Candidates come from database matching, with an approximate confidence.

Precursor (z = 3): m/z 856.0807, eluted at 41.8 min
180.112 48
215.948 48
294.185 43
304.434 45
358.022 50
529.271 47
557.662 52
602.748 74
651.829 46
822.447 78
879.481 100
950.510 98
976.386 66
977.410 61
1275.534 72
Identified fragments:
| m/z | ion |
|---|---|
| 294.19 | y2 |
| 822.45 | y7 |
| 879.48 | y8 |
| 950.51 | y9 |
| 976.39 | b8 |
| 602.75 | b10^2 |
| 1275.53 | b11 |
Rank 1: HMDIDNSYVEAVEIAGPGFINFK
How sure: 0.90
Mods: none | Chemical formula: C116H172N28O36S | Calculated monoisotopic mass: 2565.2210 Da | Precursor mass error: -0.3 ppm | Share of listed intensity explained: 57% | Bond coverage: 7 of 22 | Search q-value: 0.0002 | Organism: Eubacterium maltosivorans

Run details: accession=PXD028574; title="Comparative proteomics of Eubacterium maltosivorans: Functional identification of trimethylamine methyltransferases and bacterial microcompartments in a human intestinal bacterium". The analysed material came from Eubacterium maltosivorans. Sample details: material: cells; medium: basal medium with 2.5 g/L peptone and 2.5 g/L yeast extract; time: late exponential phase. Proteins were cut into peptides with trypsin. Data were collected with HCD fragmentation on Orbitrap Exploris 480.